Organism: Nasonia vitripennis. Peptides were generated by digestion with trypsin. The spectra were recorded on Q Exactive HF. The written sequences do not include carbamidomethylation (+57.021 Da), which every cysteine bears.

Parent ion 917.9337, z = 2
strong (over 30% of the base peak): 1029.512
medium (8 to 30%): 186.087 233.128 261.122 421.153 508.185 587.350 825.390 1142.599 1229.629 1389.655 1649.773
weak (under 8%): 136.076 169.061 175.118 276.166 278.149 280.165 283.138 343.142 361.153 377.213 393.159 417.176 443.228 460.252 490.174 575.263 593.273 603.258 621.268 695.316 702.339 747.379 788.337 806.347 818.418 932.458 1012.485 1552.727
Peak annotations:
  175.118 y1
  276.166 y2
  377.213 y3
  587.350 y5
  747.379 y6
  818.418 y7
  932.458 y8
  1029.512 y9
  1142.599 y10
  1229.629 y11
  1389.655 y12
  1552.727 y13
  1649.773 y14
  825.390 y14^2
  186.087 b2
  283.138 b3
  806.347 b7
  1012.485 y9-NH3
  169.061 b2-NH3
  788.337 b7-H2O
  233.128 internal-PY-CO
  261.122 internal-PY
  343.142 internal-CSL-H2O
  361.153 internal-CSL
  421.153 internal-PYC
  508.185 internal-PYCS
  621.268 internal-PYCSL
  136.076 imm Y
Match: GQPYCSLPNACPLTTR
Probability: 99%
Could also be: none in contention
Modified residues: only the fixed ones | Precursor error: +1.4 ppm | Matched intensity: 86% | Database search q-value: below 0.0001 | Neutral mass: 1833.853 Da | Stretches of unproven order: G1-Q2, P12-L13